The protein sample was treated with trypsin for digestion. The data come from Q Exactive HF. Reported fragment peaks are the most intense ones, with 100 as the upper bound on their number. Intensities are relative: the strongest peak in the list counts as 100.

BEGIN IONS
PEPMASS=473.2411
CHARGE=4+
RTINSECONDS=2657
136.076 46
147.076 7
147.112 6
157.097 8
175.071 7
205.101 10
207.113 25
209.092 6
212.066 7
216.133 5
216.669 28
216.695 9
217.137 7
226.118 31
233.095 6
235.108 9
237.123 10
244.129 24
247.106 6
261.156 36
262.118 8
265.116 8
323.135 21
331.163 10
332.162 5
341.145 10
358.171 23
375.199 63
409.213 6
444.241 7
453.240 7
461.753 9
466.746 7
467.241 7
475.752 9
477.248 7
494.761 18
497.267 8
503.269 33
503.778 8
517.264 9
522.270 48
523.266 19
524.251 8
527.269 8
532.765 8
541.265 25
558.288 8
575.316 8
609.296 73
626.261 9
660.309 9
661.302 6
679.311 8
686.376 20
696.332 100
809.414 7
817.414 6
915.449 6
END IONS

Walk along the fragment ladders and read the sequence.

In neutral form, the 4+ precursor at m/z 473.2411 has a mass of 1888.935 Da.

Here is the y series, read from the C-terminus and starting from water plus a proton (19.018):
y1 147.112: +128.094 = K
y2 261.156: +114.044 = N
y3 375.199: +114.043 = N
y4 522.270: +147.071 = F
y5 609.296: +87.026 = S
y6 696.332: +87.036 = S
y7 809.414: +113.082 = L/I
Delta (MH+ - last y): 1080.53 = a gap of unknown composition

Here is the b series, read from the N-terminus and starting from a proton (1.007):
b2 216.133: +215.126 = possibly K + S (order not shown)
b3 331.163: +115.030 = D
b4 444.241: +113.078 = L/I
b5 558.288: +114.047 = N
b6 686.376: +128.088 = K

Given the precursor mass, the b ion at 686.376 and the y ion at 809.414 break bonds that are 395.16 apart: a gap of unknown composition

Reading, N- to C-terminus: (215.126 Da)DLNK(395.16 Da)LSSFNNK (unresolved stretches are given as masses). Read L as L or I.

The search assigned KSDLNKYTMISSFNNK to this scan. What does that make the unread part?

Gap 215.126 -> KS (215.127)
Gap 395.16 -> YTM (395.151)
Its calculated mass is 1888.935 Da, and the precursor gives 1888.935.

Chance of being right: 99%
Interpreted peaks:
* 136.076 = imm Y
* 147.076 = SS-CO internal
* 147.112 = y1
* 175.071 = SS internal
* 205.101 = TM-CO internal
* 207.113 = SF-CO internal
* 216.133 = b2
* 233.095 = TM internal
* 235.108 = SF internal
* 237.123 = YT-CO internal
* 244.129 = y2-NH3
* 247.106 = YT-H2O internal
* 261.156 = y2
* 262.118 = FN internal
* 265.116 = YT internal
* 331.163 = b3
* 332.162 = MIS internal
* 358.171 = y3-NH3
* 375.199 = y3
* 444.241 = b4
* 466.746 = b8-H2O^2+
* 467.241 = b8-NH3^2+
* 475.752 = b8^2+
* 522.270 = y4
* 524.251 = KYTM internal
* 532.765 = b9-NH3^2+
* 541.265 = b9^2+
* 558.288 = b5
* 609.296 = y5
* 679.311 = y6-NH3
* 686.376 = b6
* 696.332 = y6
* 809.414 = y7